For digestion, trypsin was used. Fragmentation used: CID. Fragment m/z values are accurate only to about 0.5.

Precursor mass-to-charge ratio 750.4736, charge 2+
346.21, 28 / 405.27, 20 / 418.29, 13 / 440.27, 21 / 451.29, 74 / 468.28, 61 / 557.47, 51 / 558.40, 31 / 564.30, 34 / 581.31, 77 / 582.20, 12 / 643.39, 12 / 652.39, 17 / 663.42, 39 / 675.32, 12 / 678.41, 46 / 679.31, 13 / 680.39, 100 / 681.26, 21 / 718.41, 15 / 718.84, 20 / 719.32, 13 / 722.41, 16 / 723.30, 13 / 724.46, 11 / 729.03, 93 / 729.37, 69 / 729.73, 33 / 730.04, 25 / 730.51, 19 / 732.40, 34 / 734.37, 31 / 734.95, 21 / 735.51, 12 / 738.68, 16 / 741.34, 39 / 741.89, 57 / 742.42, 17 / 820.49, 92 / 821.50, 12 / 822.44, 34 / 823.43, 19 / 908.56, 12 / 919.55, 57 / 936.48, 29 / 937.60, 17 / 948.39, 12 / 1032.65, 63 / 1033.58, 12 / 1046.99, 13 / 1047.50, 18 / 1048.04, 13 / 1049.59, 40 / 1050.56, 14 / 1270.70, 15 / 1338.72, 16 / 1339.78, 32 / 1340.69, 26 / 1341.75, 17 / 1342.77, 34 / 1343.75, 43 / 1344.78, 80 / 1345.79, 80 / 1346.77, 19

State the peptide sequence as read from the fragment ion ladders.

Since the precursor at m/z 750.4736 has charge 2+, its neutral mass is 1498.933 Da.

Reading from the C-terminal end, the y series starts at water plus a proton (19.018):
y1 451.29: +432.27 = K(+304.21)
y2 564.30: +113.01 = L/I
y3 678.41: +114.11 = N
y5 820.49: +142.08 = a mass that would fit A + A
y6 919.55: +99.06 = V
y7 1032.65: +113.10 = L/I
Step from the final y ion to the whole peptide (MH+): 467.29 = Y with the terminal +304.21

Series: b; read from: N-terminus; start: a proton (1.007):
b1 468.28: +467.27 = Y with the terminal +304.21
b2 581.31: +113.03 = L/I
b3 680.39: +99.08 = V
b5 822.44: +142.05 = a mass that would fit A + A
b6 936.48: +114.04 = N
b7 1049.59: +113.11 = L/I
(MH+ - H2O) less the final b ion: 432.34 = K(+304.21)

These singly charged ions give only part of the sequence: [+304.2071]-YLV(142.05 Da)NLK[+304.2071]. I and L are not distinguished.

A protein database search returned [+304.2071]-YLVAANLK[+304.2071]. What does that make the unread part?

142.05 = AA (calculated 142.074)
Whole peptide: calculated 1498.937 Da, measured 1498.933.

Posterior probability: 99%
Peaks accounted for: b3 (680.39) | y5 (820.49) | b2 (581.31) | y1 (451.29) | y7 (1032.65) | b1 (468.28) | y6 (919.55) | y3 (678.41) | b7 (1049.59) | p-H2O^2+ (741.34) | y2 (564.30) | b5 (822.44) | b6 (936.48) | b3 13C (681.26) | a1 (440.27) | b5 13C (823.43) | a3 (652.39) | b6 13C (937.60) | b7 13C (1050.56) | y3 13C (679.31) | b2 13C (582.20) | y5 13C (821.50) | y7 13C (1033.58) | a6 (908.56)